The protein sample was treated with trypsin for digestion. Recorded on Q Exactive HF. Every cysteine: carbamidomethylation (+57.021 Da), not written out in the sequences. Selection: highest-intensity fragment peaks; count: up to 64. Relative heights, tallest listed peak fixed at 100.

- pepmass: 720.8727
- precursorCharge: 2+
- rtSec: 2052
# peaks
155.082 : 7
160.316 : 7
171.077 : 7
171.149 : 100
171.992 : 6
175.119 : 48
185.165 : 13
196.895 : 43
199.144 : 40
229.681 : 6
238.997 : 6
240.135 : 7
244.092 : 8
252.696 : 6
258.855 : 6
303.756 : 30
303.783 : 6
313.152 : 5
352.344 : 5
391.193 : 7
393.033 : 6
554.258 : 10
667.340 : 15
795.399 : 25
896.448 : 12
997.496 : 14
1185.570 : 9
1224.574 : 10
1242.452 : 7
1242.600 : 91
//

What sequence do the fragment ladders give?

The precursor, m/z 720.8727 with charge state 2+, has neutral mass 1439.731 Da.

y ions: C-terminus first, starting mass water plus a proton (19.018):
y1 175.119: +156.101 = R
y3 391.193: +216.074 = a gap that may be D + T, or E + S (this step gives no order)
y4 554.258: +163.065 = Y
y5 667.340: +113.082 = L/I
y6 795.399: +128.059 = Q
y7 896.448: +101.049 = T
y8 997.496: +101.048 = T
y10 1185.570: +188.074 = a gap that may be G + M, or S + T (this step gives no order)
y11 1242.600: +57.030 = G
How far from the last y ion to MH+? 198.14 = a gap consistent with V + V

That gives [198.14 Da]G[188.074 Da]TTQLY[216.074 Da]R; these steps do not settle the rest. Any L could be I.

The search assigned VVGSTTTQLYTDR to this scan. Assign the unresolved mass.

- VV: calculated 198.137, observed 198.14
- ST: calculated 188.080, observed 188.074
- TD: calculated 216.075, observed 216.074
The peptide's calculated mass is 1439.726 Da.

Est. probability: 99%
Explained peaks: {"171.149": "a2", "175.119": "y1", "199.144": "b2", "391.193": "y3", "554.258": "y4", "667.340": "y5", "795.399": "y6", "896.448": "y7", "997.496": "y8", "1185.570": "y10", "1224.574": "y11-H2O", "1242.600": "y11"}